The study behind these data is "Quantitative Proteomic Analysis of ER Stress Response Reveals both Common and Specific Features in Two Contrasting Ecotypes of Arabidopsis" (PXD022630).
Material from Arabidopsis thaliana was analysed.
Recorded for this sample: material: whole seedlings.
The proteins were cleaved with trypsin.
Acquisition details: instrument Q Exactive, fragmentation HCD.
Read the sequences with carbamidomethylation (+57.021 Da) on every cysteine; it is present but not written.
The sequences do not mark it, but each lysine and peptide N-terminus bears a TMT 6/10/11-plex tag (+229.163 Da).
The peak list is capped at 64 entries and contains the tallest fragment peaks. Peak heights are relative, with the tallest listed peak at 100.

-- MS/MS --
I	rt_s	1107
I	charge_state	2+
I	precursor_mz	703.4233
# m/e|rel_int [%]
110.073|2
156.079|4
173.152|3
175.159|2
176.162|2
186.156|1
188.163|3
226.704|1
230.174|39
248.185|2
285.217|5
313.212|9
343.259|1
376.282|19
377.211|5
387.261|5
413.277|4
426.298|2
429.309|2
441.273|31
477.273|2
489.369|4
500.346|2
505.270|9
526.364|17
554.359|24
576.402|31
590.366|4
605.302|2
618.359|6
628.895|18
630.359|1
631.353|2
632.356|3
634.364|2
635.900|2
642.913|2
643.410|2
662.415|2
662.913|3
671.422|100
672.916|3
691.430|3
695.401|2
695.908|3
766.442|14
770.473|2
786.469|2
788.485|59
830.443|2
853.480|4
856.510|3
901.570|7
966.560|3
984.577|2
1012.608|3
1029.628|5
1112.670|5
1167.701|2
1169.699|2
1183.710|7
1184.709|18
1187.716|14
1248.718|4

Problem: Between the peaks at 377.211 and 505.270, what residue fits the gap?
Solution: Here the gap is 128.059, a match for glutamine (Q) with its residue mass of 128.059.

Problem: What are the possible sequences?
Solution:
  M[Oxidation]QIPDSLK | very high, 99%

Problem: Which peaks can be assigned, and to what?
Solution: {"230.174": "whole tag", "376.282": "y1", "377.211": "b1", "441.273": "b2-CH4SO", "477.273": "a2", "489.369": "y2", "505.270": "b2", "554.359": "b3-CH4SO", "576.402": "y3", "590.366": "a3", "618.359": "b3", "671.422": "precursor-CH4SO^2", "691.430": "y4", "766.442": "b5-CH4SO", "770.473": "y5-H2O", "788.485": "y5", "830.443": "b5", "853.480": "b6-CH4SO", "901.570": "y6", "966.560": "b7-CH4SO", "1012.608": "y7-NH3", "1029.628": "y7"}